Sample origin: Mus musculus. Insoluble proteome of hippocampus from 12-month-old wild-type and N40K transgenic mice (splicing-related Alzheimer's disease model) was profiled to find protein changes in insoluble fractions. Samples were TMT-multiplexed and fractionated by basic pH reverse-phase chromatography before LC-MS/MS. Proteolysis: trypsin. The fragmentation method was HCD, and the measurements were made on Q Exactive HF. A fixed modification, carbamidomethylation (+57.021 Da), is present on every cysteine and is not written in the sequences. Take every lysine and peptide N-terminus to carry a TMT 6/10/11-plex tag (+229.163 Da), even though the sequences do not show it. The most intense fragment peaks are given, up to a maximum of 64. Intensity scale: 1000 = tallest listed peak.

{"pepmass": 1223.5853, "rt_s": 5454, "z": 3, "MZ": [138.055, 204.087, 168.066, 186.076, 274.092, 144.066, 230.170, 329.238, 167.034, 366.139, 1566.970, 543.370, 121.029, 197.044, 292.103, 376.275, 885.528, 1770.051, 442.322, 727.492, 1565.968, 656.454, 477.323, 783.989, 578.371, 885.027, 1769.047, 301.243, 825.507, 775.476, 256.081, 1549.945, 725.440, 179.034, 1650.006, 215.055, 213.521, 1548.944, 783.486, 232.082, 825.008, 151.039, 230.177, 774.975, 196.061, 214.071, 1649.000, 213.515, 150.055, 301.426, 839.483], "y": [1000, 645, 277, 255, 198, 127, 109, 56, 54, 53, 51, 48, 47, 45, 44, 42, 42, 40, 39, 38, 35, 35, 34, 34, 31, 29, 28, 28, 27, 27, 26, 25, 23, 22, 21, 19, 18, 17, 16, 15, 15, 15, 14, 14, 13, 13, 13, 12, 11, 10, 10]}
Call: VLTLANFTTK with an N-glycan of about 2102 Da, composition not settled, taking the precursor as the M+1 isotope peak
Reliability: highly likely
Measured neutral mass: 3667.734 Da
Labelled peaks:
* 138.055 = ox HexNAc fragment
* 144.066 = ox HexNAc fragment
* 168.066 = ox HexNAc-2H2O
* 186.076 = ox HexNAc-H2O
* 204.087 = ox HexNAc
* 230.170 = intact tag
* 301.243 = a1
* 329.238 = b1
* 366.139 = ox HexHexNAc
* 376.275 = y1
* 442.322 = b2
* 477.323 = y2
* 543.370 = b3
* 578.371 = y3
* 656.454 = b4
* 725.440 = y4
* 727.492 = b5
* 783.486 = Y0^2+
* 839.483 = y5
* 885.027 = Y1^2+
* 885.528 = Y1^2+ M+1
* 1565.968 = Y0
* 1566.970 = Y0 M+1
* 1769.047 = Y1
* 1770.051 = Y1 M+1